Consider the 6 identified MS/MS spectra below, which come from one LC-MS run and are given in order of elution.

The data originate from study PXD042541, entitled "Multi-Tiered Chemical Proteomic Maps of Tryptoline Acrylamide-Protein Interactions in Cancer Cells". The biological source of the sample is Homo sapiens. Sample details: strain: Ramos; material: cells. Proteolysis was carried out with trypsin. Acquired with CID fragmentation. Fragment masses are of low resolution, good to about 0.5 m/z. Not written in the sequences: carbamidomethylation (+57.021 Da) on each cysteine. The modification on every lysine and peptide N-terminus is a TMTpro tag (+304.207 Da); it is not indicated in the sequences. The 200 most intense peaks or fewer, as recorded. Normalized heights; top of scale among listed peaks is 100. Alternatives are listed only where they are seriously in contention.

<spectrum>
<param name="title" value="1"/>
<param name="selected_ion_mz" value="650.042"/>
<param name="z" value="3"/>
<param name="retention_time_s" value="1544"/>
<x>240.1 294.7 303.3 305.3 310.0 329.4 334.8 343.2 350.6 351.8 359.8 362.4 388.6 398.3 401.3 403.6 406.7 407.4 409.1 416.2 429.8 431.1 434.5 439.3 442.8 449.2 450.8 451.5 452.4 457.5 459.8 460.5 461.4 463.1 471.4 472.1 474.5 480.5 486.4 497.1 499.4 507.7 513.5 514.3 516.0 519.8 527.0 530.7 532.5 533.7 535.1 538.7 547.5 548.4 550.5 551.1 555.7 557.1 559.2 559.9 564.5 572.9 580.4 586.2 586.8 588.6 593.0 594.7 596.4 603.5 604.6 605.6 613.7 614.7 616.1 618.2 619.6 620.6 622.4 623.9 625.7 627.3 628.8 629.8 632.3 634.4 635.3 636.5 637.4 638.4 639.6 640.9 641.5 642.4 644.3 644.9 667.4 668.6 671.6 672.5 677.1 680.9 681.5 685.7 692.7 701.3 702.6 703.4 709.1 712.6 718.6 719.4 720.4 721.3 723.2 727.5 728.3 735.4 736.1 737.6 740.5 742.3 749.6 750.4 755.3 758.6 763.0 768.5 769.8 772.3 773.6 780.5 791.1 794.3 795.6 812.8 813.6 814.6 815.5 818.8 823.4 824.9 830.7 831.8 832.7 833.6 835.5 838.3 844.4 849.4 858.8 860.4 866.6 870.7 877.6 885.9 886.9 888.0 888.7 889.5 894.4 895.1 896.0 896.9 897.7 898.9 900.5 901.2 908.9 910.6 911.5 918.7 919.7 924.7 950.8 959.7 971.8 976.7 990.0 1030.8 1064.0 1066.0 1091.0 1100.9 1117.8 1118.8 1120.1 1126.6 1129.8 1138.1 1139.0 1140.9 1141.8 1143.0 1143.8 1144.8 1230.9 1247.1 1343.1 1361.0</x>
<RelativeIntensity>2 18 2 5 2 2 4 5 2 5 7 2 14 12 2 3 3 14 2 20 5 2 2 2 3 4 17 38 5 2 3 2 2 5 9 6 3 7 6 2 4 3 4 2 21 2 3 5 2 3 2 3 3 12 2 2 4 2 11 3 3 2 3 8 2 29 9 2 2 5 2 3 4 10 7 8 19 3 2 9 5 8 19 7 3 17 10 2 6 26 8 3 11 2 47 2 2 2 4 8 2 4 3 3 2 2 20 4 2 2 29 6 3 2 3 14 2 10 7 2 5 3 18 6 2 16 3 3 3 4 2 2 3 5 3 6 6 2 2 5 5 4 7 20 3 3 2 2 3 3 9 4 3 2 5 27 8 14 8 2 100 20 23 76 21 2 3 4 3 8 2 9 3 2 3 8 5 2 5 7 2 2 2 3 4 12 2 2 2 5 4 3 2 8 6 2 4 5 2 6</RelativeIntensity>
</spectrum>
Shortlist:
1) GSVAVLSAEQNHK | very high
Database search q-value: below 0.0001 | Organism: Homo sapiens | Precursor neutral mass: 1947.104 Da | Stretches of unproven order: G1-V3
Interpreted peaks: 451.5 (y1+ +K); 588.6 (y2+ +H); 702.6 (y3+ +N); 830.7 (y4+ +Q); 959.7 (y5+ +E); 1030.8 (y6+ +A); 516.0 (y6++); 1117.8 (y7+ +S); 1230.9 (y8+ +L); 548.4 (b3+ +GSV); 619.6 (b4+ +A); 718.6 (b5+ +V); 831.8 (b6+ +L); 918.7 (b7+ +S); 1118.8 (b9+ +AE); 623.9 (b10++ +Q); 749.6 (b12++ +NH); 644.3 (precursor-H2O+++); 452.4 (y1+ isotope); 620.6 (b4+ isotope); 832.7 (b6+ isotope); 919.7 (b7+ isotope)

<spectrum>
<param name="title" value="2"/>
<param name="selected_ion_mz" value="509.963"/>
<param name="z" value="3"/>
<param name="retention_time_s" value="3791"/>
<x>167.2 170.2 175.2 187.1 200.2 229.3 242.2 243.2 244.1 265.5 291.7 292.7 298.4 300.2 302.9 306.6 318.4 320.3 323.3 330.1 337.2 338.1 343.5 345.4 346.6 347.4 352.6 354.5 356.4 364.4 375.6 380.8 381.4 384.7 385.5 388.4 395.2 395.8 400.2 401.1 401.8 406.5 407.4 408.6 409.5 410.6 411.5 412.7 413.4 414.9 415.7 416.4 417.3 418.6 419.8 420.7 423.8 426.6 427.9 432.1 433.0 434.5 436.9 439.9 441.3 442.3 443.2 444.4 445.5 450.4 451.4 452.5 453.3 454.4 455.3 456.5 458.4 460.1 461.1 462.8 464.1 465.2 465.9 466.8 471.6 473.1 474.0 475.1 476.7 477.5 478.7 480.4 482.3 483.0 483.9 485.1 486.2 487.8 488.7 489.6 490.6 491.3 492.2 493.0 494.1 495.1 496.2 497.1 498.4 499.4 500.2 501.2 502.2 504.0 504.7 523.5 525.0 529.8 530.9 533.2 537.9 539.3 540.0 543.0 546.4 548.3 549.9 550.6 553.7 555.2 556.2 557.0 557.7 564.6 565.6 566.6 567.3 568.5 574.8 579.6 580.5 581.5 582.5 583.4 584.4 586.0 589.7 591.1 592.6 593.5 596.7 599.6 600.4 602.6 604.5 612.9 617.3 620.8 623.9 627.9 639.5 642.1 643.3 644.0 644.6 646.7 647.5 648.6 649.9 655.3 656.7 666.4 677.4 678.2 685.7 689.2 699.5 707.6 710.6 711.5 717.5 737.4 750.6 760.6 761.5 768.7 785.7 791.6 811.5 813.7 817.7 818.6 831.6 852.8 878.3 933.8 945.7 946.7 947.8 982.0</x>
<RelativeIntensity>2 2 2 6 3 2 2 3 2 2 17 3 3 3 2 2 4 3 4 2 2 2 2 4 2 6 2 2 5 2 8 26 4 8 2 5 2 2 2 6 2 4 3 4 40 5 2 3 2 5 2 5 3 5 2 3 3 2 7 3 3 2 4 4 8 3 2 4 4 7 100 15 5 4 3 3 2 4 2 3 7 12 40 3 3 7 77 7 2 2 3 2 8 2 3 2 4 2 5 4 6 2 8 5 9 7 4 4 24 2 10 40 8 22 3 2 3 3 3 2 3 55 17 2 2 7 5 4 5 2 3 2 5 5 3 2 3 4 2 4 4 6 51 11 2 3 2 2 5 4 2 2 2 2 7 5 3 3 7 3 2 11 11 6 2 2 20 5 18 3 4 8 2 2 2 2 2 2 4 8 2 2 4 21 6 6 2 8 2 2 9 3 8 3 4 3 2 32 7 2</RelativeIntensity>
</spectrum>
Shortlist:
1) DLNLGEMK | very high
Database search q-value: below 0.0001 | Organism: Homo sapiens | Precursor neutral mass: 1526.867 Da | Stretches of unproven order: D1-L2
Interpreted peaks: 451.4 (y1+ +K); 582.5 (y2+ +M); 711.5 (y3+ +E); 441.3 (y5++ +LG); 498.4 (y6++ +N); 647.5 (b3+ +DLN); 760.6 (b4+ +L); 380.8 (b4++); 817.7 (b5+ +G); 409.5 (b5++); 946.7 (b6+ +E); 474.0 (b6++); 539.3 (b7++ +M); 465.2 (b6-H2O++); 504.0 (precursor-H2O+++); 452.5 (y1+ isotope); 583.4 (y2+ isotope); 648.6 (b3+ isotope); 761.5 (b4+ isotope); 818.6 (b5+ isotope); 947.8 (b6+ isotope)

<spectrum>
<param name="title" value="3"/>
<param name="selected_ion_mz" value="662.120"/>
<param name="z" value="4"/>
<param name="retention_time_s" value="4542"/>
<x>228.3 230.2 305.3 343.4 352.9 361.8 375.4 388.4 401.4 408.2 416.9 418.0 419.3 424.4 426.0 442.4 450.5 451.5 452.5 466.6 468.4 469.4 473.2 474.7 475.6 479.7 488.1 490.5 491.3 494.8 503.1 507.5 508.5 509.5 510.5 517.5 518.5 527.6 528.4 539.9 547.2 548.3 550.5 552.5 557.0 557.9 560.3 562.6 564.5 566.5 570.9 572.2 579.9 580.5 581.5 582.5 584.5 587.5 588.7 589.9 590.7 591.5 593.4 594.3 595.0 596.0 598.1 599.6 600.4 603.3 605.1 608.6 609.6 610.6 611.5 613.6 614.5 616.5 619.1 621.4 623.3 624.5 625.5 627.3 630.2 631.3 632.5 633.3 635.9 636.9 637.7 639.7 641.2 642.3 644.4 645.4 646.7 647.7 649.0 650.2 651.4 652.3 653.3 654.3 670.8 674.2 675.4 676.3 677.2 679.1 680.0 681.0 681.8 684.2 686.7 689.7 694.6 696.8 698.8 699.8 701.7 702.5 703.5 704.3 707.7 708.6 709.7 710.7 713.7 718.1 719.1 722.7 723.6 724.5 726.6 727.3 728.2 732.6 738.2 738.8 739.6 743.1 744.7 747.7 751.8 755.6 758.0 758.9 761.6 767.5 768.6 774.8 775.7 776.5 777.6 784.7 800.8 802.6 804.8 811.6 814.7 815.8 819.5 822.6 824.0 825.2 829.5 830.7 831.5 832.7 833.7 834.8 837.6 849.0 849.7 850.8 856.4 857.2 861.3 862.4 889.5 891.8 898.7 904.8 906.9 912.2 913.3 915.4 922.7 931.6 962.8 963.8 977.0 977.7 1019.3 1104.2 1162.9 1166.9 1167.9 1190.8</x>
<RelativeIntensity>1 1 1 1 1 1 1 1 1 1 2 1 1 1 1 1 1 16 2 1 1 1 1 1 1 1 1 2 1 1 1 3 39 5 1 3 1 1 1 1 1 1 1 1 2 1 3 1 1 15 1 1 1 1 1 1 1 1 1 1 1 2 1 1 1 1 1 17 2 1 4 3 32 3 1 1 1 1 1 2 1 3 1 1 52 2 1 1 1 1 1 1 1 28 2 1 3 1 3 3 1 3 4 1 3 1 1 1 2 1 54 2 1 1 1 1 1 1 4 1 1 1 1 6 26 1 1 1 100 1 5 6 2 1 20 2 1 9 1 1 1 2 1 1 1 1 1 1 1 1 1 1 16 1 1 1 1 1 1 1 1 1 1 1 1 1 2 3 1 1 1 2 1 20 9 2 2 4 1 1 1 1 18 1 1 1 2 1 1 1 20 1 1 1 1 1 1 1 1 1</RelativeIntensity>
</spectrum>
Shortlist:
1) EHLGHESDNLLFVQITGK | very high
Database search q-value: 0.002 | Organism: Homo sapiens | Precursor neutral mass: 2644.451 Da | Stretches of unproven order: E1-L11
Interpreted peaks: 451.5 (y1+ +K); 508.5 (y2+ +G); 609.6 (y3+ +T); 722.7 (y4+ +I); 775.7 (b11++); 849.0 (b12++ +F); 566.5 (b12+++); 898.7 (b13++ +V); 599.6 (b13+++); 962.8 (b14++ +Q); 642.3 (b14+++); 680.0 (b15+++ +I); 713.7 (b16+++ +T); 490.5 (y2-H2O+); 707.7 (b16-H2O+++); 726.6 (b17-H2O+++); 452.5 (y1+ isotope); 491.3 (y2-H2O+ isotope); 509.5 (y2+ isotope); 610.6 (y3+ isotope)

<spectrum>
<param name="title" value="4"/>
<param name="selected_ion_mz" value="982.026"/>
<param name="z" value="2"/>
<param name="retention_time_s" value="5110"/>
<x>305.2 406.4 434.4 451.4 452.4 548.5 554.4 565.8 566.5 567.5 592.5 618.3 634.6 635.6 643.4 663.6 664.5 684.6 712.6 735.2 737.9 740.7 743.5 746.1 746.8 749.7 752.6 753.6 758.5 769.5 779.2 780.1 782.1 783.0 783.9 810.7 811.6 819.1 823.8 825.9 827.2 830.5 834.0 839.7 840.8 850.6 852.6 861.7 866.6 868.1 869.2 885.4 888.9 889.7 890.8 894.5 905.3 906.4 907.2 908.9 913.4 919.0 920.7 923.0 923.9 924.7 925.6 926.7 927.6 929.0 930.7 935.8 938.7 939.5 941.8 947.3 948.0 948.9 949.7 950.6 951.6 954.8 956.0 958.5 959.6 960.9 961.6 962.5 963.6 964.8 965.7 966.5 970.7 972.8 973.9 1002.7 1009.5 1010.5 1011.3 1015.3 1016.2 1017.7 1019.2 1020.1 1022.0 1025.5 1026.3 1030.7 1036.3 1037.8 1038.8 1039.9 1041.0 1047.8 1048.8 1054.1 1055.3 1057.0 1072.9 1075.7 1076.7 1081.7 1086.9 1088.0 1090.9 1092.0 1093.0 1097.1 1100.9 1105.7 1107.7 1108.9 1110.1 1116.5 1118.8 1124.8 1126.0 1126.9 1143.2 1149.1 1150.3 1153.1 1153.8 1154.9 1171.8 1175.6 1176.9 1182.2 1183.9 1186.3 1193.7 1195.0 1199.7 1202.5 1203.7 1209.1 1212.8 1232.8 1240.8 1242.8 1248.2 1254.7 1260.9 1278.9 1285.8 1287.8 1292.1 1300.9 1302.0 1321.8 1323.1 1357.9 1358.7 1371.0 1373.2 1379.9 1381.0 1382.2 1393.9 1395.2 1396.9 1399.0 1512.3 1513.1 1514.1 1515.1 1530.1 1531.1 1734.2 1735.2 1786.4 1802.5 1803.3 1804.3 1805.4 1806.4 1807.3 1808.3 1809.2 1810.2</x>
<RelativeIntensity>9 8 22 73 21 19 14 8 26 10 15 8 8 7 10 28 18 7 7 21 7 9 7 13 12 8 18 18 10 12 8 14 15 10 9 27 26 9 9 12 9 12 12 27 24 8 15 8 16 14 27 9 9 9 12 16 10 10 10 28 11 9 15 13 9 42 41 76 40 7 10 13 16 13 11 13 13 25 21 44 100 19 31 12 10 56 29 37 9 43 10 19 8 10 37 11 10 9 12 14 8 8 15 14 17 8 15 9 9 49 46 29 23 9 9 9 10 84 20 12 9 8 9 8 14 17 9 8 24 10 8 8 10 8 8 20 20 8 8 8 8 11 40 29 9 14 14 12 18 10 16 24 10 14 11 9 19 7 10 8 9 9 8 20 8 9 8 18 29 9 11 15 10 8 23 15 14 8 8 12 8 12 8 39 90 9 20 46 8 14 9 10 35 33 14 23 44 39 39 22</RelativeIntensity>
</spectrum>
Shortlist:
1) EGTAFNISSWDK | very high
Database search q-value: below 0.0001 | Organism: Homo sapiens | Precursor neutral mass: 1962.037 Da | Stretches of unproven order: G2-T3
Interpreted peaks: 451.4 (y1+ +K); 566.5 (y2+ +D); 752.6 (y3+ +W); 839.7 (y4+ +S); 926.7 (y5+ +S); 1153.8 (y7+ +NI); 1300.9 (y8+ +F); 1530.1 (y11+ +GTA); 434.4 (b1+ +E); 592.5 (b3+ +GT); 663.6 (b4+ +A); 810.7 (b5+ +F); 924.7 (b6+ +N); 1037.8 (b7+ +I); 1124.8 (b8+ +S); 548.5 (y2-H2O+); 1107.7 (b8-NH3+); 1379.9 (b10-H2O+); 406.4 (a1+); 452.4 (y1+ isotope); 567.5 (y2+ isotope); 927.6 (y5+ isotope); 1154.9 (y7+ isotope); 1381.0 (b10-H2O+ isotope)

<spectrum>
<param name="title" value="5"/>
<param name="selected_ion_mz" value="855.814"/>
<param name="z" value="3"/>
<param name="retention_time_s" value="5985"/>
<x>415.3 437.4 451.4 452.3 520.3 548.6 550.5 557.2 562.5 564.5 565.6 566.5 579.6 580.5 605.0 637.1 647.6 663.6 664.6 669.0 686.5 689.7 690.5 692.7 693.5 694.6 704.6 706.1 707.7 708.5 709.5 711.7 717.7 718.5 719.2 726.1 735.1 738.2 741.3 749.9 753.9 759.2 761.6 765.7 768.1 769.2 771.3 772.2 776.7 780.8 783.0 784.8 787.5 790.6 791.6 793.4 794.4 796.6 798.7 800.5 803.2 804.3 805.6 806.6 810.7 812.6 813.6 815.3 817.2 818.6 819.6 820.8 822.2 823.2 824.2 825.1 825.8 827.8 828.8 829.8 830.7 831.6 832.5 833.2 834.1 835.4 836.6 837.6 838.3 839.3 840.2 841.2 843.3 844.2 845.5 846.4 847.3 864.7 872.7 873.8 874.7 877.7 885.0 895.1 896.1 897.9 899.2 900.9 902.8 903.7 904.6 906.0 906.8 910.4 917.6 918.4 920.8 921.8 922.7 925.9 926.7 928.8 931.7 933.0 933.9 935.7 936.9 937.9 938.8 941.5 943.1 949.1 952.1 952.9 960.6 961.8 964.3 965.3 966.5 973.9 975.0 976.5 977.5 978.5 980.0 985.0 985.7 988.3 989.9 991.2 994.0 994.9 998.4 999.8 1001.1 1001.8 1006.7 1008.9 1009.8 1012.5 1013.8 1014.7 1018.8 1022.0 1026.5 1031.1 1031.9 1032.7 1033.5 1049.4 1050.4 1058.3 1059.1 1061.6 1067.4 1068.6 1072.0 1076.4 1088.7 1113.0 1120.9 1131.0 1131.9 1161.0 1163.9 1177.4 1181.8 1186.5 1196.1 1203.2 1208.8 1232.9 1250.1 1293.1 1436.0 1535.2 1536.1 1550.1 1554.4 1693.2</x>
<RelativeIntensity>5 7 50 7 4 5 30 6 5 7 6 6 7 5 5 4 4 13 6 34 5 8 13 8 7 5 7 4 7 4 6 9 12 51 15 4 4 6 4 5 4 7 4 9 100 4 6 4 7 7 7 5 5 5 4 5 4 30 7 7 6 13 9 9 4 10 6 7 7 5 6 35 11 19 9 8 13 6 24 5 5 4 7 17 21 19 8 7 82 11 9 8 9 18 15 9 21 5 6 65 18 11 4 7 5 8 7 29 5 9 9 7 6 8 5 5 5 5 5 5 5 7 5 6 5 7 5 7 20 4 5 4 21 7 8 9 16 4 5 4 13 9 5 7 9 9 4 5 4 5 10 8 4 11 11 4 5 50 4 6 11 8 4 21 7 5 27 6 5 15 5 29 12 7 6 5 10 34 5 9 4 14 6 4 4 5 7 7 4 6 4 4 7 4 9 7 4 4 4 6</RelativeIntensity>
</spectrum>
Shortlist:
1) DHFLM[Oxidation]DEQVVGTPLLVK | very high
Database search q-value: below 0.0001 | Organism: Homo sapiens | Precursor neutral mass: 2564.420 Da | Stretches of unproven order: D1-F3, L4-E7
Interpreted peaks: 451.4 (y1+ +K); 550.5 (y2+ +V); 663.6 (y3+ +L); 776.7 (y4+ +L); 873.8 (y5+ +P); 1031.9 (y7+ +GT); 1131.0 (y8+ +V); 704.6 (b3+ +DHF); 1208.8 (b7+); 669.0 (b8++ +Q); 1436.0 (b9+ +V); 718.5 (b9++); 768.1 (b10++ +V); 796.6 (b11++ +G); 847.3 (b12++ +T); 952.1 (b14++ +PL); 1008.9 (b15++ +L); 1058.3 (b16++ +V); 1013.8 (y7-H2O+); 838.3 (b12-H2O++); 999.8 (b15-H2O++); 1049.4 (b16-H2O++); 452.3 (y1+ isotope); 664.6 (y3+ isotope); 874.7 (y5+ isotope); 1131.9 (y8+ isotope)

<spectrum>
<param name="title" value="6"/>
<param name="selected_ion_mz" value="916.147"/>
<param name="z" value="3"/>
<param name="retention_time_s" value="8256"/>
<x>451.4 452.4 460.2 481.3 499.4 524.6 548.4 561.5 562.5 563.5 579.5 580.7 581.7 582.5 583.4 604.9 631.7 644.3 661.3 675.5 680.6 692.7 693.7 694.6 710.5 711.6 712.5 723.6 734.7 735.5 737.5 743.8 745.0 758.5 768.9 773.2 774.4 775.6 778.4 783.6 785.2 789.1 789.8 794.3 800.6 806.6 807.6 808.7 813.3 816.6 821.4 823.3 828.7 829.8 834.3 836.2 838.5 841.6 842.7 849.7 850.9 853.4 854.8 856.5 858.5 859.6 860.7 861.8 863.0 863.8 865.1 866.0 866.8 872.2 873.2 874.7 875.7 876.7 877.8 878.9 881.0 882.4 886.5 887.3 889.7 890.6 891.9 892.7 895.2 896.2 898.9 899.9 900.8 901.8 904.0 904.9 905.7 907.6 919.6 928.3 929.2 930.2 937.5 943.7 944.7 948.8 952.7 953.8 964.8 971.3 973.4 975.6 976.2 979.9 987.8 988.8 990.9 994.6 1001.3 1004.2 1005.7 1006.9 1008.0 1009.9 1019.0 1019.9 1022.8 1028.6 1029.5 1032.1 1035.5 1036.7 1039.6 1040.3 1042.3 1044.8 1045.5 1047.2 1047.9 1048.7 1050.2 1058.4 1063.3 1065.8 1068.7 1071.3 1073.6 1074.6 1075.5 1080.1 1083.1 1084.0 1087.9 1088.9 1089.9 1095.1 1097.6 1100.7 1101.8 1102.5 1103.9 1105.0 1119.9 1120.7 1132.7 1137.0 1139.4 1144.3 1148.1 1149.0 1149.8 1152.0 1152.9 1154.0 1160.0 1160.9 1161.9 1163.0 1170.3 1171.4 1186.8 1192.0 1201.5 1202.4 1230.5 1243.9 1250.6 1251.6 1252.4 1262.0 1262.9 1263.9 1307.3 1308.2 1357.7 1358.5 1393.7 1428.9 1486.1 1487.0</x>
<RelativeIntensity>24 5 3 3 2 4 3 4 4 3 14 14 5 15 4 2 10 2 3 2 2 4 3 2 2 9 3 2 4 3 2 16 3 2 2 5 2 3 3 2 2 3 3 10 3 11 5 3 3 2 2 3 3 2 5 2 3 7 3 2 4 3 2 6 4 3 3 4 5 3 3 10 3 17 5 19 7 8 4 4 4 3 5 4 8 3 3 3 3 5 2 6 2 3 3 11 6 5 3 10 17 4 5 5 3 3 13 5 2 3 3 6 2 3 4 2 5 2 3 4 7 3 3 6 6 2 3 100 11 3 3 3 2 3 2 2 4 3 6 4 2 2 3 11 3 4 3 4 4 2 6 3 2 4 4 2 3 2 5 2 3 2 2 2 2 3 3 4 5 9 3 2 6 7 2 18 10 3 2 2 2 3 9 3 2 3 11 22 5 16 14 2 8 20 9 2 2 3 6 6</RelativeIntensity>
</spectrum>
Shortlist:
1) WDEALQLTPNDATLYEMK | very high
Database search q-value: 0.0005 | Organism: Homo sapiens | Precursor neutral mass: 2745.419 Da | Stretches of unproven order: W1-A4, L5-L7, P9-D11, A12-T13
Interpreted peaks: 451.4 (y1+ +K); 582.5 (y2+ +M); 711.6 (y3+ +E); 874.7 (y4+ +Y); 987.8 (y5+ +L); 580.7 (y7++ +AT); 743.8 (y10++ +PND); 794.3 (y11++ +T); 806.6 (b4+); 1160.9 (b7+ +LQL); 1262.0 (b8+ +T); 631.7 (b8++); 1149.0 (b17++); 928.3 (b14-H2O++); 452.4 (y1+ isotope); 583.4 (y2+ isotope); 712.5 (y3+ isotope); 807.6 (b4+ isotope); 875.7 (y4+ isotope); 988.8 (y5+ isotope); 1161.9 (b7+ isotope); 1262.9 (b8+ isotope)